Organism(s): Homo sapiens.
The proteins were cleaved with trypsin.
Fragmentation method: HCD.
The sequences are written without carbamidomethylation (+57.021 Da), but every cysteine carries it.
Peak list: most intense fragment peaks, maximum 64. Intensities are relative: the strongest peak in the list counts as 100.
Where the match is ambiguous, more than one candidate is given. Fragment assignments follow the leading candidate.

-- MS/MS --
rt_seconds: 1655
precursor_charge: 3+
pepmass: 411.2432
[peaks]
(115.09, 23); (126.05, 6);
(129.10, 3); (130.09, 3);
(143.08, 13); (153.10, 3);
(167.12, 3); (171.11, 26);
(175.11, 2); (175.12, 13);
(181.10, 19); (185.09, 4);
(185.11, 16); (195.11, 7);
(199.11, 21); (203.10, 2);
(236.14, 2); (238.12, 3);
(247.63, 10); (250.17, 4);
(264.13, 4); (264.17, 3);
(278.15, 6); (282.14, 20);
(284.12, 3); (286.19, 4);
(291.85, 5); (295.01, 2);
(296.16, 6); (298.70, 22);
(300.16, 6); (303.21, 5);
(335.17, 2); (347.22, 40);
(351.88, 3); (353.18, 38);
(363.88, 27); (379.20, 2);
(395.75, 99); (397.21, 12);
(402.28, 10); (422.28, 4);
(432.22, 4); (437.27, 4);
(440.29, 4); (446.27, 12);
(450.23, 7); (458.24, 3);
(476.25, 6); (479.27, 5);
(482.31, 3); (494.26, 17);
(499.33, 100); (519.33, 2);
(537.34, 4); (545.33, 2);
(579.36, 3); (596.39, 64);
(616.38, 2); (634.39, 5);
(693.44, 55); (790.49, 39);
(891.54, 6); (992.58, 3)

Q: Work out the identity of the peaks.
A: [(115.09, "a2"), (143.08, "b2"), (167.12, "internal PP-CO"), (171.11, "internal PT-CO"), (175.11, "internal TT-CO"), (175.12, "y1"), (181.10, "internal PT-H2O"), (185.09, "internal TT-H2O"), (195.11, "internal PP"), (199.11, "internal PT"), (203.10, "internal TT"), (250.17, "y4(2+)"), (278.15, "internal TPP-H2O"), (282.14, "internal PTT-H2O"), (286.19, "y2-NH3"), (296.16, "internal TPP"), (298.70, "y5(2+)"), (300.16, "internal PTT"), (303.21, "y2"), (347.22, "y6(2+)"), (363.88, "y10(3+)"), (395.75, "y7(2+)"), (397.21, "internal PTTP"), (402.28, "y3"), (422.28, "internal PPVK"), (437.27, "y8-H2O(2+)"), (446.27, "y8(2+)"), (482.31, "y4-NH3"), (494.26, "internal PTTPP"), (499.33, "y4"), (519.33, "internal PPPVK"), (545.33, "y10(2+)"), (579.36, "y5-NH3"), (596.39, "y5"), (616.38, "internal PPPPVK"), (693.44, "y6"), (790.49, "y7"), (891.54, "y8"), (992.58, "y9")]

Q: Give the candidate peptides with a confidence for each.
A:
  AAPTTPPPPVKR, probability 99%